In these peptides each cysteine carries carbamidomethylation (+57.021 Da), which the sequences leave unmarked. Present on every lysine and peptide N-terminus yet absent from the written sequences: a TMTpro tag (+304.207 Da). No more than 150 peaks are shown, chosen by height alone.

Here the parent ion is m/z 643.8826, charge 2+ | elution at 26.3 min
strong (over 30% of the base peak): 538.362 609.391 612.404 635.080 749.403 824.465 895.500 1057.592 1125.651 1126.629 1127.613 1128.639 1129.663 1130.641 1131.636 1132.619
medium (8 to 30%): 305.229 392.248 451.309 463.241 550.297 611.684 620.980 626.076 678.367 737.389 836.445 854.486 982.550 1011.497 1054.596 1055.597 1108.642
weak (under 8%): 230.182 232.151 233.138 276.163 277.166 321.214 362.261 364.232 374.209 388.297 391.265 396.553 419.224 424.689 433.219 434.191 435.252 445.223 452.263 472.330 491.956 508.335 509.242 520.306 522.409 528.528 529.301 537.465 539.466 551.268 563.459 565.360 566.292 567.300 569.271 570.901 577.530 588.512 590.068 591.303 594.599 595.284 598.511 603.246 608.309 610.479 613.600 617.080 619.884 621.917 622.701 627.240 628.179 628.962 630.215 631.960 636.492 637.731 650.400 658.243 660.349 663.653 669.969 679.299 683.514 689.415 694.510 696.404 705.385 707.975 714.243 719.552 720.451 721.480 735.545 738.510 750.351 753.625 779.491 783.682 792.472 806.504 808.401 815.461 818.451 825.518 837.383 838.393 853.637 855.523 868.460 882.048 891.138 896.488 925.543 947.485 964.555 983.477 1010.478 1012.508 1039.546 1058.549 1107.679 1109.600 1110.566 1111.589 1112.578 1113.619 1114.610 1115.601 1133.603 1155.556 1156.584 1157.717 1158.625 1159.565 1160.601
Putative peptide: SASQASK (secure)
Mods: only the fixed ones; Formula: C42[13C]14H97N11[15N]4O18; Theoretical neutral mass: 1285.7487 Da; Precursor error: +1.5 ppm; Matched intensity: 18%; Observed mass: 1285.751 Da
Labelled peaks:
392.248 → b1
451.309 → y1
538.362 → y2
550.297 → b3
609.391 → y3
660.349 → b4-H2O
678.367 → b4
749.403 → b5
818.451 → b6-H2O
824.465 → y5
836.445 → b6
895.500 → y6

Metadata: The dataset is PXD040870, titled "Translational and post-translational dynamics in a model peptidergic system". The sample under study is from Rattus norvegicus. Conditions of this sample: strain: Sprague Dawley; material: supraoptic nucleus (neuronal cell bodies); group: treatments mixed within TMT plex: control and 48 h water deprivation; fraction: 13. Peptides were produced with trypsin as the protease. MS instrument: Orbitrap Fusion Lumos | fragmentation: CID.